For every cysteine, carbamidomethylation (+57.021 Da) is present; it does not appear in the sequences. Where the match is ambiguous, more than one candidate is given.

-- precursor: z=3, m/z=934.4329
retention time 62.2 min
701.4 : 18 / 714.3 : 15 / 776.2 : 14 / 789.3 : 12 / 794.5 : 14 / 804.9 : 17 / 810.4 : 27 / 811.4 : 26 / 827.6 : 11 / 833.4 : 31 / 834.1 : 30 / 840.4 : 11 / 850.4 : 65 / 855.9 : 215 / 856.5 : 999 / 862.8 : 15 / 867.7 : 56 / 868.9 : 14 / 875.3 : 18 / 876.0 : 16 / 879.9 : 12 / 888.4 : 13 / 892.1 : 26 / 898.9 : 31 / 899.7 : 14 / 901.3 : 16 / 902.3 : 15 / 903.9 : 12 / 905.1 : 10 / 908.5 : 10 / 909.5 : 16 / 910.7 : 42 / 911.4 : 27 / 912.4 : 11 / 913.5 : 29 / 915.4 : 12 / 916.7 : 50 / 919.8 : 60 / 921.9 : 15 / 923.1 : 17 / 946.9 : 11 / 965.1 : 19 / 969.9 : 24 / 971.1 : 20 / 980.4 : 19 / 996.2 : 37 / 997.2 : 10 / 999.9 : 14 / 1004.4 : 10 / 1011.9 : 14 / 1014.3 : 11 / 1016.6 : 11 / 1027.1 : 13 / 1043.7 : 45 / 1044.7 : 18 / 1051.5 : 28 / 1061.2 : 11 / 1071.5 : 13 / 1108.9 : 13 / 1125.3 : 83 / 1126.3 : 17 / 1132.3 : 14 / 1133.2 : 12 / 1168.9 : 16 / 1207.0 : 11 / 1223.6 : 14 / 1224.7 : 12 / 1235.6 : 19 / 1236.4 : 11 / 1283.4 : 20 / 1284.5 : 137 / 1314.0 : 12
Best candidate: TVHQNSIFHCPTQAQ[Deamidated]AAVAQCFER 40%; alternatively TVHQNSIFHCPTQ[Deamidated]AQAAVAQCFER 20%; alternatively TVHQN[Deamidated]SIFHCPTQAQAAVAQCFER 15%; alternatively TVHQ[Deamidated]NSIFHCPTQAQAAVAQCFER 5%; alternatively something unlisted 20%
Positional isomers that this scan does not fully resolve.
Protein match: Kynurenine--oxoglutarate transaminase 1 (Kyat1, Q8BTY1)
Labelled peaks, taking the likeliest candidate: y6+ at 810.4, b16++ at 911.4, y9+ at 1051.5

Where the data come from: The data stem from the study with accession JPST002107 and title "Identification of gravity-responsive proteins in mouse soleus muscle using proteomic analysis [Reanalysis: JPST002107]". Sample source (organism): Mus musculus. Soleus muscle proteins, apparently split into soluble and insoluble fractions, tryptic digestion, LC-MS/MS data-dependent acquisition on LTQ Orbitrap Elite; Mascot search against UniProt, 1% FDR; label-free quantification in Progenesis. Digestion protease: trypsin. Data were collected with CID fragmentation on LTQ Orbitrap Elite. Fragment tolerance: 0.5 m/z.